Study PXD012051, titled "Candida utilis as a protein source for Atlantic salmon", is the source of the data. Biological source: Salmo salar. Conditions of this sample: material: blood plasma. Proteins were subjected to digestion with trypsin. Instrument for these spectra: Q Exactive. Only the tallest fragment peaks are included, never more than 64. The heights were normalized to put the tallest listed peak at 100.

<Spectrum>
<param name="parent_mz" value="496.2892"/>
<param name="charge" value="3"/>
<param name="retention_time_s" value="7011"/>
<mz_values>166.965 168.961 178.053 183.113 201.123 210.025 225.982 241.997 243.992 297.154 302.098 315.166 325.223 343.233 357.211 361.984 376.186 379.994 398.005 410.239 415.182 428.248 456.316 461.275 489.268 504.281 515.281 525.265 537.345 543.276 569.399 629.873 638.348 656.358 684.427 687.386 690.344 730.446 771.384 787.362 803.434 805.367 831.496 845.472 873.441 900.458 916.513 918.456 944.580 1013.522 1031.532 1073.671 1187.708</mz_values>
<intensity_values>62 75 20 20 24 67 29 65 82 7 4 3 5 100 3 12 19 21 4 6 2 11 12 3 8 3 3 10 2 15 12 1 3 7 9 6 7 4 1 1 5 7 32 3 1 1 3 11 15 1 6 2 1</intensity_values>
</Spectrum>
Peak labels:
* 343.23 = y3
* 831.50 = y7
* 201.12 = a2
* 376.19 = internal IFD
* 543.28 = b5
* 944.58 = y8
* 456.32 = y4
* 569.40 = y5
* 918.46 = b8
* 428.25 = internal ADKI
* 525.27 = b5-H2O
* 684.43 = y6
* 489.27 = internal IFDL
* 656.36 = b6
* 1031.53 = b9
* 687.39 = y12²⁺
* 803.43 = b7
* 325.22 = y3-H2O
* 302.10 = internal DAD
* 357.21 = internal DKI
* 515.28 = a5
* 315.17 = internal ADK
* 638.35 = b6-H2O
* 504.28 = internal DKIF
* 415.18 = b4
* 629.87 = y11²⁺
* 1013.52 = b9-H2O
* 1187.71 = y10
Match: LDADKIFDLLPVK - 99%
Modifications: none | Molecular formula: C70H115N15O20 | Monoisotopic mass: 1485.8443 Da | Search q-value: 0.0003 | Measured neutral mass: 1485.846 Da | Order not shown by the fragments: P11-K13